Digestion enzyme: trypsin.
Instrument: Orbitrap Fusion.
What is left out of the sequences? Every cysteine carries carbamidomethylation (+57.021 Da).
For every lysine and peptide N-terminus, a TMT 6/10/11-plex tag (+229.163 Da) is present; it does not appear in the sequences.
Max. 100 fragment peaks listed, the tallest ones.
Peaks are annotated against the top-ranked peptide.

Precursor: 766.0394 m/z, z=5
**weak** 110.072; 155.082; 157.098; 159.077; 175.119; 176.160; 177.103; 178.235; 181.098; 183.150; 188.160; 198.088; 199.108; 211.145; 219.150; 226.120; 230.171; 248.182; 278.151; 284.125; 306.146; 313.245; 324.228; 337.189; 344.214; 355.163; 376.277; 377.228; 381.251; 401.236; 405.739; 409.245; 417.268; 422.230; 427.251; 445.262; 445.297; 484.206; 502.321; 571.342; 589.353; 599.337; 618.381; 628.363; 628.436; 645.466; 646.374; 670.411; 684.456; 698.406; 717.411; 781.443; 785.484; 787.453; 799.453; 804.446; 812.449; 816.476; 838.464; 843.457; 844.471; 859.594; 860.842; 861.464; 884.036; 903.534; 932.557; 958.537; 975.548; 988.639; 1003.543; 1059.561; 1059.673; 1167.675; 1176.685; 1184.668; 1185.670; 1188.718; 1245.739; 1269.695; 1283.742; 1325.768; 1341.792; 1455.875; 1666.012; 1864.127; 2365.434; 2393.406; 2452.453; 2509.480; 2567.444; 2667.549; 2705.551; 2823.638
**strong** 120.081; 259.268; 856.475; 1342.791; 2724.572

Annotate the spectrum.
175.119 y(1), 645.466 y(3), 859.594 y(5), 988.639 y(6), 1059.673 y(7), 1188.718 y(8), 1245.739 y(9), 1342.791 y(10), 1455.875 y(11), 1666.012 y(13), 884.036 y(14)(2+), 1864.127 y(15), 932.557 y(15)(2+), 2365.434 y(18), 2452.453 y(19), 2509.480 y(20), 860.842 y(21)(3+), 2667.549 y(22), 2724.572 y(23), 2823.638 y(24), 344.214 b(1), 445.262 b(2), 599.337 b(4), 698.406 b(5), 799.453 b(6), 856.475 b(7), 1003.543 b(8), 628.436 y(3)-17, 1325.768 y(10)-17, 427.251 b(2)-18, 781.443 b(6)-18, 838.464 b(7)-18, 417.268 a(2), 571.342 a(4), 670.411 a(5), 975.548 a(8), 155.082 internal-PG, 157.098 internal-GV, 159.077 internal-TG, 181.098 internal-TP-18, 183.150 internal-PL-28, 199.108 internal-TP, 211.145 internal-PL, 284.125 internal-PGE, 306.146 internal-TGF, 324.228 internal-PLL, 355.163 internal-PGEA, 381.251 internal-LLPG, 409.245 internal-PTPL, 445.297 internal-SK, 484.206 internal-PGEAE, 502.321 internal-GSK, 589.353 internal-SGSK, 120.081 imm F, 230.171 intact tag

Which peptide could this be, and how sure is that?
NTPGVTGFVGSAGSGSKPTPLLPGEAETILKR
Confidence: 99%

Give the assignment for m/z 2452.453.
m/z 2452.453 is assigned as y(19), that is, the last 19 residues (SGSKPTPLLPGEAETILKR), charge 1+.

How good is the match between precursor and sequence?
The deviation from the calculated m/z of 766.0395 is -0.1 ppm.

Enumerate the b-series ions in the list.
b1, b2, b4, b5, b6, b7 and b8.

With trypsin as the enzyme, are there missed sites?
The sequence shows 1: after K31.